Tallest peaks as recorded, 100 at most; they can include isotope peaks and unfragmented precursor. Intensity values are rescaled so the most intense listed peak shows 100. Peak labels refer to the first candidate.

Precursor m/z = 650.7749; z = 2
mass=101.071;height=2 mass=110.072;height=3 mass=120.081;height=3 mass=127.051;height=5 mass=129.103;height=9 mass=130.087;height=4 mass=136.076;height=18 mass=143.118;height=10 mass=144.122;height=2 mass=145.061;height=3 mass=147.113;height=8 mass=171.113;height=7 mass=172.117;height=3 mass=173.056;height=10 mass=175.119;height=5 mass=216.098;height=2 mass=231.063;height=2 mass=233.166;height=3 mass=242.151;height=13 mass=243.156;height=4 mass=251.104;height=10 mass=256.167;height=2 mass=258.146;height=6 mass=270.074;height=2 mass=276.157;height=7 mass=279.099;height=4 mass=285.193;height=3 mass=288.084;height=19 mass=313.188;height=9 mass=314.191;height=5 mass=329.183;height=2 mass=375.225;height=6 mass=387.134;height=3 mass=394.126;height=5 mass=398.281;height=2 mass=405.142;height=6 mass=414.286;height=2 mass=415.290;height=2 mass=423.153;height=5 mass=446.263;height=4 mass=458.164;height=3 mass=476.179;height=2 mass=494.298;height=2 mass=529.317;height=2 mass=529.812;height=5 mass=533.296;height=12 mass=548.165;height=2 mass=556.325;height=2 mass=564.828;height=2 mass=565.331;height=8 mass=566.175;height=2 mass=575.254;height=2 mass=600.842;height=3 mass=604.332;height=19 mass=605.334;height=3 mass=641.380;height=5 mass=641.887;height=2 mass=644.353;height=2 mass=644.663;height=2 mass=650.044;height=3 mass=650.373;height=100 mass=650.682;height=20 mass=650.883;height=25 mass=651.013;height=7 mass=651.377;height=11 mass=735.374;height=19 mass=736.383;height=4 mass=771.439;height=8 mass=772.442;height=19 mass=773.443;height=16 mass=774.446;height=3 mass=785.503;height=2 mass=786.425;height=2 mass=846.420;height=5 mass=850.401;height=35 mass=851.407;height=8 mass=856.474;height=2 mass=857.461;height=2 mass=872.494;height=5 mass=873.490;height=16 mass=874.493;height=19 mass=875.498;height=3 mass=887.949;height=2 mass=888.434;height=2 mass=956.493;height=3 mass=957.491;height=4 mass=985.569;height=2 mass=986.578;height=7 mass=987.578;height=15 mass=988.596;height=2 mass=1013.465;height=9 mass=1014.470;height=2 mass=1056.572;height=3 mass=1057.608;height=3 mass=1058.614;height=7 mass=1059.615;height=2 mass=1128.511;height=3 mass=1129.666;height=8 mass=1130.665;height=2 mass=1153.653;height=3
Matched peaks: 129.103 (y1-H2O) | 130.087 (y1-NH3) | 136.076 (imm Y) | 145.061 (a2) | 147.113 (y1) | 173.056 (b2) | 258.146 (y2-H2O) | 270.074 (b3-H2O) | 276.157 (y2) | 288.084 (b3) | 329.183 (int ASAV) | 375.225 (y3) | 394.126 (int DDY) | 405.142 (int DMAS) | 446.263 (y4) | 533.296 (y5) | 548.165 (b5-H2O) | 566.175 (b5) | 604.332 (y6) | 605.334 (y6 M+1) | 735.374 (y7) | 736.383 (y7 M+1) | 850.401 (y8) | 851.407 (y8 M+1) | 1013.465 (y9) | 1014.470 (y9 M+1)
Best match: GDDYDMASAVEK
Confidence in the match: 0.99
Modifications: none | Calculated mass: 1299.5289 Da | Error: +4.9 ppm | Share of listed intensity explained: 32% | Backbone bonds with an ion: 10 of 11 | Protein match: Outer membrane efflux protein (DVU_3097, Q726L0) | Residues: 26-37 | Organism: Nitratidesulfovibrio vulgaris | Specificity: one end was not made by the enzyme | Residues the ladder does not order: G1-D2

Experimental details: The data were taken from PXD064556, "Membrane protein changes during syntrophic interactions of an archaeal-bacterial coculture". Species in the dataset: Nitratidesulfovibrio vulgaris str. Hildenborough and Methanococcus maripaludis S2. The protease here was trypsin. Measured on Orbitrap Exploris 480 (HCD).